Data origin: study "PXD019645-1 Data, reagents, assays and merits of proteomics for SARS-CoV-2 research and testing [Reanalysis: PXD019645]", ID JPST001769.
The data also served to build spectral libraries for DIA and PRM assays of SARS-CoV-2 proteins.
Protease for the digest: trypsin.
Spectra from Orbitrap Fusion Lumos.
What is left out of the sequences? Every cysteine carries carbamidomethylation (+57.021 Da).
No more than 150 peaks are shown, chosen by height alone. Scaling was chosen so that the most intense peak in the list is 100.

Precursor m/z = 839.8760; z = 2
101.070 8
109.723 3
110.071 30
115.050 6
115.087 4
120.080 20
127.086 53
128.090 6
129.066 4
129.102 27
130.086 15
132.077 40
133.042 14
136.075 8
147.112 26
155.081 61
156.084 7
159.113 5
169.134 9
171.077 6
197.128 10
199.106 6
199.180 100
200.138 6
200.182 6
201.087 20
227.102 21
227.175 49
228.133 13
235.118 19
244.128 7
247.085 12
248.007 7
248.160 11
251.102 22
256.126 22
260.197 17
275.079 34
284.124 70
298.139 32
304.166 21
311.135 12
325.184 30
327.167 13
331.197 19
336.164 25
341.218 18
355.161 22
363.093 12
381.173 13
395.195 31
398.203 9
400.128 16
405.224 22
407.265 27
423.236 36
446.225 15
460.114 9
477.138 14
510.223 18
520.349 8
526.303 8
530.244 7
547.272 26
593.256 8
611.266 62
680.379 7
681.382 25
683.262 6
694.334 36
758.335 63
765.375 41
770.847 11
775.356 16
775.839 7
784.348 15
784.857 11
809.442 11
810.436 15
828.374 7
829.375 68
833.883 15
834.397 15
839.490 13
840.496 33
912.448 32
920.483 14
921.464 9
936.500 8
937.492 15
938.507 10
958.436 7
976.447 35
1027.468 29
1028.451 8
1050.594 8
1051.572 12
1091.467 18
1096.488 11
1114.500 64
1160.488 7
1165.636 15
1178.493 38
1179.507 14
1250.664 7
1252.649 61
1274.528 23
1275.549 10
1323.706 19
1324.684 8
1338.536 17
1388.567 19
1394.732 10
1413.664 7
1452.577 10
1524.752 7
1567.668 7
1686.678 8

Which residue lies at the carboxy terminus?
K, lysine.

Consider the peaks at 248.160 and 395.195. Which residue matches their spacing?
The spacing of 147.035 matches methionine (M) with oxidation, whose residue mass is 147.035.

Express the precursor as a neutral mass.
1677.737 Da, where the mass equals 2 times (m/z − 1.00728).

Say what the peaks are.
147.112 [y1], 248.160 [y2], 395.195 [y3], 510.223 [y4], 611.266 [y5], 758.335 [y6], 829.375 [y7], 976.447 [y8], 1091.467 [y9], 1178.493 [y10], 1338.536 [y11], 1452.577 [y12], 227.175 [b2], 341.218 [b3], 129.102 [y1-H2O], 130.086 [y1-NH3], 331.197 [y3-CH4SO], 446.225 [y4-CH4SO], 547.272 [y5-CH4SO], 593.256 [y5-H2O], 694.334 [y6-CH4SO], 765.375 [y7-CH4SO], 912.448 [y8-CH4SO], 958.436 [y8-H2O], 1027.468 [y9-CH4SO], 1114.500 [y10-CH4SO], 1160.488 [y10-H2O], 1274.528 [y11-CH4SO], 1388.567 [y12-CH4SO], 199.180 [a2], 363.093 [int(CSD)], 477.138 [int(NCSD)], 120.080 [immonium F], 133.042 [immonium C(cam)], 200.182 [a2 isotope]

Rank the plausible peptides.
1. LLNCSDFAFTDM(+15.99)TK - 0.99

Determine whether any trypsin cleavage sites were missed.
The peptide contains none.

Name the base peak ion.
The ion a2 gives the peak at m/z 199.180; it corresponds to the first 2 residues (LL), charge 1+, minus CO.

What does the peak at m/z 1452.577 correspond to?
m/z 1452.577: y12, the last 12 residues (NCSDFAFTDMTK), charge 1+.